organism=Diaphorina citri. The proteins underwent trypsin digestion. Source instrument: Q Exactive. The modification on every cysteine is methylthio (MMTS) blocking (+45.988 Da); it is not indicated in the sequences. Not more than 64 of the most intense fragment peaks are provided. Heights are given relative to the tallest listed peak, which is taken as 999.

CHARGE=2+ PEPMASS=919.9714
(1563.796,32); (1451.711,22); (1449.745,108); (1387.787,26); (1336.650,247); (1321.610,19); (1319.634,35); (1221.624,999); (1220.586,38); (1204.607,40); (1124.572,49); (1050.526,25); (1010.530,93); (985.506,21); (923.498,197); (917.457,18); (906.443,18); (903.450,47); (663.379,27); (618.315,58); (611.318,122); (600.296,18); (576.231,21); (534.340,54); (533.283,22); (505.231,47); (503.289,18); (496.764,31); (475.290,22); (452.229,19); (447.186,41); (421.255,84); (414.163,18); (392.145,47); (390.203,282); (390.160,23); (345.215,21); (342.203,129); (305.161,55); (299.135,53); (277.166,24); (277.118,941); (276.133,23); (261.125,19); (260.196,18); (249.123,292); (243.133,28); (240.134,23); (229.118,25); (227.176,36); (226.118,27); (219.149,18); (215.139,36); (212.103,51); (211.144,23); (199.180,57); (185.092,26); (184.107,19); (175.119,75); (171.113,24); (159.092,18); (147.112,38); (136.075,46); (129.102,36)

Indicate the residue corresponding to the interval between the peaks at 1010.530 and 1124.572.
The distance between the peaks is 114.042, which fits the residue mass of asparagine (N), 114.043.

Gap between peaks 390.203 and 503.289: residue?
They sit 113.086 apart, and that matches leucine or isoleucine (L/I) (residue mass 113.084).

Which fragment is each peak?
175.119 (y1 +R), 421.255 (y3 +FV), 534.340 (y4 +I), 663.379 (y5 +E), 923.498 (y7 +PY), 1010.530 (y8 +S), 1124.572 (y9 +N), 1221.624 (y10 +P), 611.318 (y10^2), 1336.650 (y11 +D), 1449.745 (y12 +L), 277.118 (b2 +FE), 390.203 (b3 +I), 503.289 (b4 +L), 618.315 (b5 +D), 496.764 (y8-H2O^2), 1204.607 (y10-NH3), 1319.634 (y11-NH3), 600.296 (b5-H2O), 249.123 (a2), 475.290 (a4), 184.107 (internal PN-CO), 185.092 (internal SP), 199.180 (internal IL-CO), 212.103 (internal PN), 215.139 (internal EI-CO), 227.176 (internal IL), 229.118 (internal LD), 243.133 (internal EI), 261.125 (internal PY), 299.135 (internal PNS), 342.203 (internal ILD), 414.163 (internal DPNS), 136.075 (Y immonium)

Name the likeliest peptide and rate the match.
1) FEILDPNSPYEIFVR, 0.99